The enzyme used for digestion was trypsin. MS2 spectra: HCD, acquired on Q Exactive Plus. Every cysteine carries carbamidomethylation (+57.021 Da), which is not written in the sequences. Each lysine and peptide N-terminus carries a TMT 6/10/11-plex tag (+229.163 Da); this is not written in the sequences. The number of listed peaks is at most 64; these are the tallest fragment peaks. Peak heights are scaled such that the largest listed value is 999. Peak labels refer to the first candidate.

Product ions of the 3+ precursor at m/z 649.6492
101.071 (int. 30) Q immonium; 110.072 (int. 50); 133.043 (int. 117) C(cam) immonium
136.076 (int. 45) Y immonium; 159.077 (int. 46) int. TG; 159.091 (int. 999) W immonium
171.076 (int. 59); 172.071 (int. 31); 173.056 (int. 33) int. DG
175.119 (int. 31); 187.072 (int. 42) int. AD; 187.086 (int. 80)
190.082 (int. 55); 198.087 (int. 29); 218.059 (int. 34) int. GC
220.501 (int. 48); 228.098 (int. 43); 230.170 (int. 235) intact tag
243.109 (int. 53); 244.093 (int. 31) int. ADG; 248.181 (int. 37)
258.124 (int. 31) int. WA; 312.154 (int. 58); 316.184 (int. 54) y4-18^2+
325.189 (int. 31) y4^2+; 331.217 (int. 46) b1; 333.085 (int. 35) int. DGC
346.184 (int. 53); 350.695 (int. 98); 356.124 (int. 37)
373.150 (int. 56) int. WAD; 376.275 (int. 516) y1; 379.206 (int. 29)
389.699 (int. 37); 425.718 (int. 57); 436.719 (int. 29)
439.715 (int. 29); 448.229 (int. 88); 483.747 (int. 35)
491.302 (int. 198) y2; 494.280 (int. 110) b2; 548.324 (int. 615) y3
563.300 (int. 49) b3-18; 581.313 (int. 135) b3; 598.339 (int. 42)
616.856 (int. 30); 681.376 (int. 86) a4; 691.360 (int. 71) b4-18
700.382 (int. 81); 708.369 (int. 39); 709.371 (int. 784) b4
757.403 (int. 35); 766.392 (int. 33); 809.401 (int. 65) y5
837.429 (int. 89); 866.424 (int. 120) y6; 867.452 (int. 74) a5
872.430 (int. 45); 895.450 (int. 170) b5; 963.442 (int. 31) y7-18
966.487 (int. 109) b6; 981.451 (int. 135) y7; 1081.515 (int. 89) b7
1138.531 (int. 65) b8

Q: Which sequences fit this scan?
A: TYSQWADGCTGDK
Chance of being right: 99%
Runners-up: none

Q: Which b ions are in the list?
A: b1, b2, b3, b4, b5, b6, b7 and b8.

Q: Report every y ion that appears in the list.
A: y1, y2, y3, y4, y5, y6 and y7.